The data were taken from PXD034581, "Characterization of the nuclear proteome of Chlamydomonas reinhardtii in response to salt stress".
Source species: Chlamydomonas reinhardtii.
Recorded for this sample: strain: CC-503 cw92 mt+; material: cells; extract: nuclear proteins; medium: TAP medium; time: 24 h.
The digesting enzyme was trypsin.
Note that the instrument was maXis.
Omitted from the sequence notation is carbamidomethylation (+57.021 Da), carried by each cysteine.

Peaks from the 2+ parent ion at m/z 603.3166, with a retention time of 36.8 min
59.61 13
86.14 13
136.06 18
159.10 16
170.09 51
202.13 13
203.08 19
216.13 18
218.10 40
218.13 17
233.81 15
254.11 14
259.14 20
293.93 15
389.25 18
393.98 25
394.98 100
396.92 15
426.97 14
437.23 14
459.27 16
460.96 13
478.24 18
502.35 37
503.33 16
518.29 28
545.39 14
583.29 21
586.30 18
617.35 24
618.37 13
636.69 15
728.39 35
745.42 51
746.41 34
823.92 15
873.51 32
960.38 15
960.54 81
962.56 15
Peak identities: 389.25 = y3 | 617.35 = y5 | 745.42 = y6 | 873.51 = y7 | 960.54 = y8 | 259.14 = y2-NH3 | 728.39 = y6-NH3 | 218.10 = a2
Peptide candidates:
1. NMSKQDLITR - 99%
Chemical formula: C49H88N16O17S; Theoretical neutral mass: 1204.6234 Da; Share of listed intensity explained: 31%; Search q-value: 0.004; Protein match: Uncharacterized protein (CHLRE_14g617900v5, A8HNX3); Position in protein: 11-20; Organism: Chlamydomonas reinhardtii; Residues the ladder does not order: N1-M2, D6-L7, I8-R10